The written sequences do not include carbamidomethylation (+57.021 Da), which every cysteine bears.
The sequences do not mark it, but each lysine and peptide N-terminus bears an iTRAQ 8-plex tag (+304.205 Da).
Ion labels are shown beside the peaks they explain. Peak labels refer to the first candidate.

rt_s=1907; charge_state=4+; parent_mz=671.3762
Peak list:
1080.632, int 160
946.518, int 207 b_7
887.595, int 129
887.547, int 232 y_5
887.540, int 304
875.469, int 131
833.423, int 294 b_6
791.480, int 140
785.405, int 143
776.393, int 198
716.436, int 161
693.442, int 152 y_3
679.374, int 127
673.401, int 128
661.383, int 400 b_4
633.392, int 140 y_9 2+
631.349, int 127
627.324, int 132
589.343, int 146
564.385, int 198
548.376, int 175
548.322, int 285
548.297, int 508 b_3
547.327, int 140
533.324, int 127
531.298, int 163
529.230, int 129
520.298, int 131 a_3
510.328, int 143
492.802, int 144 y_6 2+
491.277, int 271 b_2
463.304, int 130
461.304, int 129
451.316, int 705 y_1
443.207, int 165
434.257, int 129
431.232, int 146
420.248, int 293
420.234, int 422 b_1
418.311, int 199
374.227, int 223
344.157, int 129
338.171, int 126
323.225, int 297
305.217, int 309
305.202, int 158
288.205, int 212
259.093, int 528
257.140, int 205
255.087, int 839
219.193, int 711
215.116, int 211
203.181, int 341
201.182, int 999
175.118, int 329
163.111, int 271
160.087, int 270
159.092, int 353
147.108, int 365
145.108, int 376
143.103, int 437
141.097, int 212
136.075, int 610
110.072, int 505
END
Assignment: DAGIN(deam)GIQDVEALPPPPEIK (confidence 0.98)
PTMs: deamidation on N5
Precursor mass error: +0.7 ppm
Bond coverage: 11 of 19
Order taken from the database: N5-G6, Q8-E11, A12-P14, E18-I19

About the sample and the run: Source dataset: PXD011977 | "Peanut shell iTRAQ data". Sample origin: Arachis hypogaea. Recorded for this sample: run type: fraction series; material: shell; extract: high-pH reversed-phase peptide fraction; itraq channels: mixed treatment conditions. The proteins had been digested by trypsin. Tandem mass spectra were obtained on TripleTOF 5600.